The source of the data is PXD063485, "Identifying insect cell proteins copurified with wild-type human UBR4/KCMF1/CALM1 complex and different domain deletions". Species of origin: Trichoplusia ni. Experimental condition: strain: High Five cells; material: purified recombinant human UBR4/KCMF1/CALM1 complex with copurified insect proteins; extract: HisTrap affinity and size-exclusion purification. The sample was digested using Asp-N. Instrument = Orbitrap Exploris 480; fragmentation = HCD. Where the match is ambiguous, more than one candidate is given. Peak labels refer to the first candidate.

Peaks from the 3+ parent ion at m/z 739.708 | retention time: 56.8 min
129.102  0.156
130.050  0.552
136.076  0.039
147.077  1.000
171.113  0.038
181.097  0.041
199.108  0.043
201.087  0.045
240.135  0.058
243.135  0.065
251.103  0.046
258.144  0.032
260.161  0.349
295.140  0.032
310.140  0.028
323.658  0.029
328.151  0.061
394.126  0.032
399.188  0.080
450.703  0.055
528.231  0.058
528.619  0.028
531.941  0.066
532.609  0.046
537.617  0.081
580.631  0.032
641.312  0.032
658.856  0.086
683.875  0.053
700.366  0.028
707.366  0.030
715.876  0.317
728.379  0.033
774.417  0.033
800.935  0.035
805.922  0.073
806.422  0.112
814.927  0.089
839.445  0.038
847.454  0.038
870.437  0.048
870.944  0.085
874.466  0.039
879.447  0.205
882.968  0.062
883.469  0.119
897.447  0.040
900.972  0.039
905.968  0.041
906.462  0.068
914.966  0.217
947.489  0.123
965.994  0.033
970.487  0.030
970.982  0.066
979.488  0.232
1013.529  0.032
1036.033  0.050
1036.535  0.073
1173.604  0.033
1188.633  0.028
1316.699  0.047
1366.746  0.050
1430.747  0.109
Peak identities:
147.077 → y(1) +Q
260.161 → y(2) +L
258.144 → b(2) +KE
1188.633 → b(11)
1316.699 → b(12) +Q
658.856 → b(12)^2+
1430.747 → b(13) +N
715.876 → b(13)^2+
814.927 → b(15)^2+ +PT
879.447 → b(16)^2+ +E
914.966 → b(17)^2+ +A
979.488 → b(18)^2+ +E
1036.033 → b(19)^2+ +L
130.050 → y(1)-17
243.135 → y(2)-17
240.135 → b(2)-18
1366.746 → b(13)-64
707.366 → b(13)-17^2+
805.922 → b(15)-18^2+
870.437 → b(16)-18^2+
905.968 → b(17)-18^2+
906.462 → b(17)-17^2+
970.487 → b(18)-18^2+
970.982 → b(18)-17^2+
171.113 → internal LG
181.097 → internal PT-18
199.108 → internal PT
201.087 → internal EA
310.140 → internal PTE-18
328.151 → internal PTE
399.188 → internal PTEA
528.231 → internal PTEAE
641.312 → internal PTEAEL
806.422 → b(15)-18^2+ isotope
870.944 → b(16)-18^2+ isotope
1036.535 → b(19)^2+ isotope
Ranking:
1. KELGTVM(ox)RSLGQNPTEAELQ (90%)
PTMs: oxidation on M7
Elemental formula: C92H157N27O34S
Matched intensity: 76%
Protein: Calmodulin isoform X1 (LOC113505800, A0A7E5WVW2)
Precursor neutral mass: 2216.102 Da
Cleavage: one end was not made by the enzyme